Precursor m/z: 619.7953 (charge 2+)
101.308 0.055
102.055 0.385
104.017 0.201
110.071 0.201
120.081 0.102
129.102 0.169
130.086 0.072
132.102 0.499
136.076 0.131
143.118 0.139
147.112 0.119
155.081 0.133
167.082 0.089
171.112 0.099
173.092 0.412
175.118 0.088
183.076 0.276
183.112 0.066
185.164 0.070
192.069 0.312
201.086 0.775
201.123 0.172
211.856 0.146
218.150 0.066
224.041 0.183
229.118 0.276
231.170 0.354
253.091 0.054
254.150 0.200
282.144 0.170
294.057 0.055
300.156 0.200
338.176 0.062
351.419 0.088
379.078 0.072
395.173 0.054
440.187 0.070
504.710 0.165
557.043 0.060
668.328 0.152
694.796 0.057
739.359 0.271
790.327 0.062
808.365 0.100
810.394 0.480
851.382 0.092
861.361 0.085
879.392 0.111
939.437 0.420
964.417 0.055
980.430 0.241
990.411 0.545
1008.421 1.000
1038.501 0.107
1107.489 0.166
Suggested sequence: EAVEAAGGTAEVI plus a sodium ion in place of a proton (+21.982 Da), site not determined [good, 90%]
Protein match: Large ribosomal subunit protein uL15 (rplO, P19946); Precursor neutral mass: 1237.576 Da
Identified fragments:
b11: 1008.421
b2: 201.086
b11-H2O: 990.411
y1: 132.102
y9: 810.394
y10: 939.437
a2: 173.092
a1: 102.055
y2: 231.170
b2-H2O: 183.076
internal VE: 229.118
y8: 739.359
a11: 980.430
b3: 300.156
internal VE-CO: 201.123
b3-H2O: 282.144
b12: 1107.489
y7: 668.328
internal AV-CO: 143.118
y11: 1038.501
internal AV: 171.112

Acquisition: Organism(s): Bacillus subtilis subsp. subtilis str. 168. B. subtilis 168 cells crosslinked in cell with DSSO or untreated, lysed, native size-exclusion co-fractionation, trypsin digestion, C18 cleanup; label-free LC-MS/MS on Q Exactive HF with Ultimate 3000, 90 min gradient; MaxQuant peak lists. Sample conditions: strain: 168. Digestion: trypsin.